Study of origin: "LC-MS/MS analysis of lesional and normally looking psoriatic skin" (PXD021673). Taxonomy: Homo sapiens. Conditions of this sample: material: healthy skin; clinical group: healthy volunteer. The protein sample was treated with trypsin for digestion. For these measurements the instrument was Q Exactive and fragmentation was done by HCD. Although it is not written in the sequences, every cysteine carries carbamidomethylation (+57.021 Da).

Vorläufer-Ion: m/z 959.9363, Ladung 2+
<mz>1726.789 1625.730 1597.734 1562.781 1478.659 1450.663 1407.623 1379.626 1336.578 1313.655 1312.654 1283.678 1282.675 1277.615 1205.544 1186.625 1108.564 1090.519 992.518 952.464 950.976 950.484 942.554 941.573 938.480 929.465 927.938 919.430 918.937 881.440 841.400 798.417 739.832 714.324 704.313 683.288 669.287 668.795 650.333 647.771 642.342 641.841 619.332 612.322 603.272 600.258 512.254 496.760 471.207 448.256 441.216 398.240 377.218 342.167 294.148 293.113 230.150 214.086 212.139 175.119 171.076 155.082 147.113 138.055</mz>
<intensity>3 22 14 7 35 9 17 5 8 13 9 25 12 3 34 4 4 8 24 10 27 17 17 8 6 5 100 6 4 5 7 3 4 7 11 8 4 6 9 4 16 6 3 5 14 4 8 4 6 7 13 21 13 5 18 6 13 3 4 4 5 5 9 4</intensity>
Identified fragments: 147.113 = y1 +K, 294.148 = y2 +M(+15.99), 441.216 = y3 +F, 512.254 = y4 +A, 798.417 = b7, 1090.519 = b9 +YE, 1205.544 = b10 +D, 603.272 = b10²⁺, 1336.578 = b11 +M, 668.795 = b11²⁺, 1407.623 = b12 +A, 704.313 = b12²⁺, 1478.659 = b13 +A, 739.832 = b13²⁺, 1625.730 = b14 +F, 230.150 = y2-CH4SO, 377.218 = y3-CH4SO, 448.256 = y4-CH4SO, 650.333 = y6-CH4SO, 1379.626 = a12, 1450.663 = a13, 1597.734 = a14, 927.938 = p-CH4SO²⁺
Match: LAEQAERYEDMAAFM(+15.99)K
Chance of being right: 99%
Lower-ranked matches: n/a
PTMs: oxidation on M15 | Formula: C82H127N21O28S2 | Theoretical neutral mass: 1917.8601 Da | Mass error: -1.1 ppm | Explained intensity: 53% | Cleavages seen: 8 of 15 | Protein match: 14-3-3 protein sigma (SFN, P31947) | Taxon: Homo sapiens | Observed mass: 1917.858 Da | Order not shown by the fragments: L1-R7, Y8-E9